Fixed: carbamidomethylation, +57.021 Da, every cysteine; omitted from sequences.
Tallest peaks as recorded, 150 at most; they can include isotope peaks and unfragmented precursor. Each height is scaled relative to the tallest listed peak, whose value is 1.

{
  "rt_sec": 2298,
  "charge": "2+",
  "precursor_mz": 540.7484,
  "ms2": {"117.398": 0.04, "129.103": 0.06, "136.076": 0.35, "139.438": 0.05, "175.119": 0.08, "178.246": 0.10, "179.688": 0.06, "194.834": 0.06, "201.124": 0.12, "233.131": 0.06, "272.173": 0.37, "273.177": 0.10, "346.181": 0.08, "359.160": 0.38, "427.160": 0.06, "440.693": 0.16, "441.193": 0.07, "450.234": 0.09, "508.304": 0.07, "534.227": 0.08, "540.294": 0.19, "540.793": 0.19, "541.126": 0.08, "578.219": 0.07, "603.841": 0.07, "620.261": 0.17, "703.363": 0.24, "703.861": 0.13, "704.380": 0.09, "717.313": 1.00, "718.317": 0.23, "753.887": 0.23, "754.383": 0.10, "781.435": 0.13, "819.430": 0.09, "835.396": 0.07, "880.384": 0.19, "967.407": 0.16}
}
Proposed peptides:
#1 LSYPNNCGR [confident, 99%]
Theoretical neutral mass: 1079.4818 Da | Precursor error: +0.4 ppm | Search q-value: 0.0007 | Protein: Tetraspanin (tsp-8, Q19983) | Location: 210-218 | Organism: Caenorhabditis elegans | Measured neutral mass: 1079.482 Da | Stretches of unproven order: N5-G8
Peaks accounted for: 136.08 -> imm. Y, 175.12 -> y1+, 201.12 -> b2+, 346.18 -> b3-H2O+, 359.16 -> y6++, 440.69 -> y7++, 441.19 -> y7++ 13C, 620.26 -> y5+, 717.31 -> y6+, 718.32 -> y6+ 13C, 880.38 -> y7+, 967.41 -> y8+

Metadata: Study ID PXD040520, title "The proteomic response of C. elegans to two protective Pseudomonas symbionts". Sample species: Caenorhabditis elegans. Conditions of this sample: material: whole body; genotype: wild type; treatment: Escherichia coli OP50 (control); time: 12 h post L4 (young adult); medium: peptone-free medium plates. Digestion of the proteins employed trypsin. Spectra were recorded on Orbitrap Fusion Lumos using HCD fragmentation.